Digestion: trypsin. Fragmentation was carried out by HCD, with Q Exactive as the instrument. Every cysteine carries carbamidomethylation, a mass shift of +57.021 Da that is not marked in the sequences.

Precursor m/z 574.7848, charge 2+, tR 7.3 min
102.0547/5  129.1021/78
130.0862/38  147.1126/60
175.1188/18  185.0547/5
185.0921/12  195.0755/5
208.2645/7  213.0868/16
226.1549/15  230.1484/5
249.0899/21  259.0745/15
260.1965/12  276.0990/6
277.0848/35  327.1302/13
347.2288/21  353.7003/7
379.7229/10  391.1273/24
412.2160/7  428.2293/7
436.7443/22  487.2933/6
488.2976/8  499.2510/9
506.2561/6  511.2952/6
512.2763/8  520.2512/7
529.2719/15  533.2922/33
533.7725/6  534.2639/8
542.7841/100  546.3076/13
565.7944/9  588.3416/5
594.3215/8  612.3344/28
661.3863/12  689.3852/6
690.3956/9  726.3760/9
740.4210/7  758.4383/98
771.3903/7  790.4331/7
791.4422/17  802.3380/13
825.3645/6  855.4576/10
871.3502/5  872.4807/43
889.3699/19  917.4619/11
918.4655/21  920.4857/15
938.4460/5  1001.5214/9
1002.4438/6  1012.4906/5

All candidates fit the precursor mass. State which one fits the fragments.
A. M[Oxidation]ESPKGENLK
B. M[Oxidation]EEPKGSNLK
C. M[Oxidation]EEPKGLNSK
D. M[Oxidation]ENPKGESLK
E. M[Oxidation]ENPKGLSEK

Answer: D

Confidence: secure
Ions assigned:
- 542.7841: prec-CH4SO++
- 758.4383: y7+
- 129.1021: y1-H2O+
- 147.1126: y1+
- 872.4807: y8+
- 130.0862: y1-NH3+
- 277.0848: b2+
- 533.2922: y5+
- 612.3344: internal PKGESL
- 391.1273: b3+
- 436.7443: y8++
- 249.0899: a2+
- 347.2288: y3+
- 889.3699: b8+
- 213.0868: b2-CH4SO+
- 226.1549: internal PK
- 259.0745: b2-H2O+
- 327.1302: b3-CH4SO+
- 802.3380: b7+
- 260.1965: y2+
- 661.3863: y6+
- 379.7229: y7++
- 855.4576: y8-NH3+
- 499.2510: internal PKGES
- 1001.5214: y9+
- 428.2293: y8-NH3++
- 740.4210: y7-H2O+
- 412.2160: internal PKGE
- 102.0547: imm. E